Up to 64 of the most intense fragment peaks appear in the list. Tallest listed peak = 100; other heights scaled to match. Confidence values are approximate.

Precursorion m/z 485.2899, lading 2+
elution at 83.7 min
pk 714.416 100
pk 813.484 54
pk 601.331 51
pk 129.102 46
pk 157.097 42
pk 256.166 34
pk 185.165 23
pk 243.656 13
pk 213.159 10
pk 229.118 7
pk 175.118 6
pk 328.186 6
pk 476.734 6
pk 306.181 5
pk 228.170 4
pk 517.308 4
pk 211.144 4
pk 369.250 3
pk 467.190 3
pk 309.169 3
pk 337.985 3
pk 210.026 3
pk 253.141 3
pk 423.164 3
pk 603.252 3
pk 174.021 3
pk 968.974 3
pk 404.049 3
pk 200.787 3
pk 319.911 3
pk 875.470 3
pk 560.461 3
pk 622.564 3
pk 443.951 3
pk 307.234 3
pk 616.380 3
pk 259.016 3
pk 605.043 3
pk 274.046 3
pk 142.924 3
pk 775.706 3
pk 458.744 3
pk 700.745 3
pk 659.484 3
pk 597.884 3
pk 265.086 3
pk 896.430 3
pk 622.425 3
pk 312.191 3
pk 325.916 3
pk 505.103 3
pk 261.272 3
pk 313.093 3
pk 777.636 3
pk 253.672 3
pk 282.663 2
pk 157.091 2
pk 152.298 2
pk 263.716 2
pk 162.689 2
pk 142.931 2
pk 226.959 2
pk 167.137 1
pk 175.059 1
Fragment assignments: 714.416 y(6), 813.484 y(7), 601.331 y(5), 129.102 a(1), 157.097 b(1), 256.166 b(2), 185.165 internal-VI-CO, 243.656 y(4)(2+), 213.159 internal-VI, 229.118 internal-ID, 175.118 y(1), 328.186 internal-VID, 228.170 a(2), 211.144 internal-PI, 369.250 b(3), 312.191 internal-PIT
Candidate: (+43.01)-IVIDPITR
Estimated probability: 0.90
Chemical formula: C43H76N12O13; Calculated monoisotopic mass: 968.5655 Da; Precursor error: -0.2 ppm; Share of listed intensity explained: 75%; Cleavages seen: 5 of 7; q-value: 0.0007; Species: Dehalococcoides mccartyi; Observed mass: 968.565 Da

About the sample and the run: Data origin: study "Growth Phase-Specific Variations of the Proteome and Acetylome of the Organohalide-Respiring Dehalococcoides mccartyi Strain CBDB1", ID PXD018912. The material is from Dehalococcoides mccartyi CBDB1. Conditions of this sample: strain: CBDB1; material: cells; medium: carbonate-buffered synthetic medium with acetate, hydrogen and 1,2,3-trichlorobenzene. Proteolytic enzyme: trypsin.